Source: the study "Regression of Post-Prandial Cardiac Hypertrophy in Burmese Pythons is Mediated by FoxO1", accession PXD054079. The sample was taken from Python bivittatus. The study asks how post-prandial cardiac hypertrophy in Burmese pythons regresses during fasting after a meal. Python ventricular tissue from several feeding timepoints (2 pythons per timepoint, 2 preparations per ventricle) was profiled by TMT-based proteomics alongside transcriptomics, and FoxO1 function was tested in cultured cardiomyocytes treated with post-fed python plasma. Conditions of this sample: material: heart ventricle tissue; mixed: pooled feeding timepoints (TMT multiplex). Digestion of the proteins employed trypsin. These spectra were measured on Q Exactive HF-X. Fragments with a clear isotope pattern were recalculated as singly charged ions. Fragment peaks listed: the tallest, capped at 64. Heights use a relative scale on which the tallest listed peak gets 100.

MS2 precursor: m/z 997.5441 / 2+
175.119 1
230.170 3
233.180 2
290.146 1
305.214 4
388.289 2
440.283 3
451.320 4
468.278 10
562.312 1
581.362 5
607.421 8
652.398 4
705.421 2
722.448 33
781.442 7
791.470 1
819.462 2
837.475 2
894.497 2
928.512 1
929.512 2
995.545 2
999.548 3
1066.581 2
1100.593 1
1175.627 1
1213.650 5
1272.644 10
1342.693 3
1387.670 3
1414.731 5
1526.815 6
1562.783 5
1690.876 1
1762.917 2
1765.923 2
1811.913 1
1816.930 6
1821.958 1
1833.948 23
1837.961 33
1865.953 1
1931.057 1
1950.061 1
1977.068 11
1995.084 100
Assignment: [+304.2071]-YLAEFATGN[+0.9840]DRK[+304.2071], 99%
Modified residues: a TMTpro tag on the N-terminus, deamidation on N9 and a TMTpro tag on K12; Elemental formula: C77[13C]14H142N18[15N]4O27; Monoisotopic mass: 1993.0766 Da; Matched intensity: 37%; Bonds covered: 11 of 11; Residues the ladder does not order: none
What each peak is:
175.119 1 ?
230.170 3 ?
233.180 2 ?
290.146 1 ?
305.214 4 tag ion
388.289 2 ?
440.283 3 a1
451.320 4 y1
468.278 10 b1
562.312 1 ?
581.362 5 b2
607.421 8 y2
652.398 4 b3
705.421 2 y3-NH3
722.448 33 y3
781.442 7 b4
791.470 1 ?
819.462 2 y4-H2O
837.475 2 y4
894.497 2 y5
928.512 1 b5
929.512 2 ?
995.545 2 y6
999.548 3 b6
1066.581 2 y7
1100.593 1 b7
1175.627 1 ?
1213.650 5 y8
1272.644 10 b9
1342.693 3 y9
1387.670 3 b10
1414.731 5 ?
1526.815 6 y11
1562.783 5 ?
1690.876 1 ?
1762.917 2 ?
1765.923 2 ?
1811.913 1 ?
1816.930 6 ?
1821.958 1 ?
1833.948 23 ?
1837.961 33 ?
1865.953 1 ?
1931.057 1 ?
1950.061 1 ?
1977.068 11 ?
1995.084 100 ?